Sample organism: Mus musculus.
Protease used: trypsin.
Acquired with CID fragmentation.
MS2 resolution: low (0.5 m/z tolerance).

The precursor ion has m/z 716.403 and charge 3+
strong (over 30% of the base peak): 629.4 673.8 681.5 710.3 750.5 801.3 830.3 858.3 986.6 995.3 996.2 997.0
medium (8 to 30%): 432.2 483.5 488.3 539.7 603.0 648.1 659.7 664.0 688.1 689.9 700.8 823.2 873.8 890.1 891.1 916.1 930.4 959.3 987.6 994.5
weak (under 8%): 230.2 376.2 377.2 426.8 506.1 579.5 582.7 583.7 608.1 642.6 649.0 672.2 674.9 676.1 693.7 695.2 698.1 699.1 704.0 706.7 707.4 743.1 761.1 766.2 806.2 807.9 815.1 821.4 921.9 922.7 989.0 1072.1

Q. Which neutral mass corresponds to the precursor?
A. From (m/z − 1.00728) × 3 we get 2146.187 Da.

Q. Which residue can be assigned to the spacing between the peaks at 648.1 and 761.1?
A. Here the gap is 113.0, a match for leucine or isoleucine (L/I) with its residue mass of 113.1.

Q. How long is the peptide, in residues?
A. Residues: 15.

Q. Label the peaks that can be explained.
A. b2 = 432.2, y4 = 488.3, y9^2 = 629.4, b4 = 648.1, b4 isotope = 649.0, b8^2 = 673.8, prec-H2O^3 = 710.3, y11^2 = 750.5, b5 = 761.1, y7 = 801.3, y12^2 = 815.1, b11^2 = 830.3, y13^2 = 858.3, b12^2 = 873.8, b6 = 890.1, b6 isotope = 891.1, y14^2 = 916.1, b13^2 = 930.4

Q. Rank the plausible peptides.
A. [TMT6plex]-SDSELEVK[TMT6plex]PSESLLR, probability 99%

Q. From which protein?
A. Phosphatidate phosphatase LPIN2 (Lpin2, Q99PI5), residues 243 to 257.